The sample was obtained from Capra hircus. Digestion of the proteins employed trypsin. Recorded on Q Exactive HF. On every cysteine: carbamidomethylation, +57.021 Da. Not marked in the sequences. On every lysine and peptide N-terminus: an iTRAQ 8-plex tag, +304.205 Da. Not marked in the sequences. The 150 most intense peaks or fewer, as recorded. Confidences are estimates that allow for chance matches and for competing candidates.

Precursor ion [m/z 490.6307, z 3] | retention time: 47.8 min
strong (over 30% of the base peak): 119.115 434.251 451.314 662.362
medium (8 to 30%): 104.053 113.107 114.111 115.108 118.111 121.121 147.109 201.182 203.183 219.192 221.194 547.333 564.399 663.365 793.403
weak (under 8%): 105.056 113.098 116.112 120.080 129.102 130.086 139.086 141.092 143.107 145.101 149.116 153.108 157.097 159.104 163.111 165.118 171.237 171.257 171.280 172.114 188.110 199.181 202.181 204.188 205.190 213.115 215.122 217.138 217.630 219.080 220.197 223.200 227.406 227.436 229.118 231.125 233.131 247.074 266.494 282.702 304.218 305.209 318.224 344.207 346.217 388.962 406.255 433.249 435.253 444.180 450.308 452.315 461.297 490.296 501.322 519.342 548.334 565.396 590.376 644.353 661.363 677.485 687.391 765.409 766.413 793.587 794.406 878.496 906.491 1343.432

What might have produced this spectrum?
- EIDMLLK	probable

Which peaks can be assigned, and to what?
104.053 → Imm-M
105.056 → Imm-M iso1
113.107 → tag reporter
114.111 → tag reporter
115.108 → tag reporter
116.112 → tag reporter
118.111 → tag reporter
119.115 → tag reporter
121.121 → tag reporter
219.080 → int DM-28
229.118 → int ID
247.074 → int DM
282.702 → y2^2+
305.209 → cleaved tag
346.217 → y6^3+
406.255 → a1
434.251 → b1
435.253 → b1 iso1
451.314 → y1
452.315 → y1 iso1
519.342 → a2
547.333 → b2
548.334 → b2 iso1
564.399 → y2
644.353 → b3-18
662.362 → b3
663.365 → b3 iso1
677.485 → y3
765.409 → a4
766.413 → a4 iso1
793.403 → b4
794.406 → b4 iso1
878.496 → a5
906.491 → b5